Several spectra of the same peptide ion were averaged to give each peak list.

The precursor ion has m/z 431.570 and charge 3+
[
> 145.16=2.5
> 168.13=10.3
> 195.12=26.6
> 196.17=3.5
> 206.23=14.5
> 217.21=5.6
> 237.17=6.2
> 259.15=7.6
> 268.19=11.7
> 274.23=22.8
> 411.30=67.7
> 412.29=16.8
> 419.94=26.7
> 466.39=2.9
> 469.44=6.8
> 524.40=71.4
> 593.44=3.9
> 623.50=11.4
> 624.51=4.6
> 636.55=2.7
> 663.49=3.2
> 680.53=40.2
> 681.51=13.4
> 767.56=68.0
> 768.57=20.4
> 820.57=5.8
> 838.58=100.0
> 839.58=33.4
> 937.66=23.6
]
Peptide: EEPVASGVLHVR, probability 0.99
Modifications: none
Monoisotopic mass: 1291.6884 Da
Share of listed intensity explained: 88%
Cleavages seen: 9 of 11
Order taken from the database: V11-R12
Annotation:
[
> 145.16=2.5 = ?
> 168.13=10.3 = ?
> 195.12=26.6 = ?
> 196.17=3.5 = ?
> 206.23=14.5 = y3++
> 217.21=5.6 = ?
> 237.17=6.2 = ?
> 259.15=7.6 = b2
> 268.19=11.7 = ?
> 274.23=22.8 = y2
> 411.30=67.7 = y3
> 412.29=16.8 = y3 M+1
> 419.94=26.7 = y8++
> 466.39=2.9 = ?
> 469.44=6.8 = y9++
> 524.40=71.4 = y4
> 593.44=3.9 = ?
> 623.50=11.4 = y5
> 624.51=4.6 = y5 M+1
> 636.55=2.7 = ?
> 663.49=3.2 = y6-NH3
> 680.53=40.2 = y6
> 681.51=13.4 = y6 M+1
> 767.56=68.0 = y7
> 768.57=20.4 = y7 M+1
> 820.57=5.8 = y8-H2O
> 838.58=100.0 = y8
> 839.58=33.4 = y8 M+1
> 937.66=23.6 = y9
]

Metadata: Taxonomy: Zea mays. Which fragmentation method? HCD. Expect fragment mass errors of up to 0.5 m/z.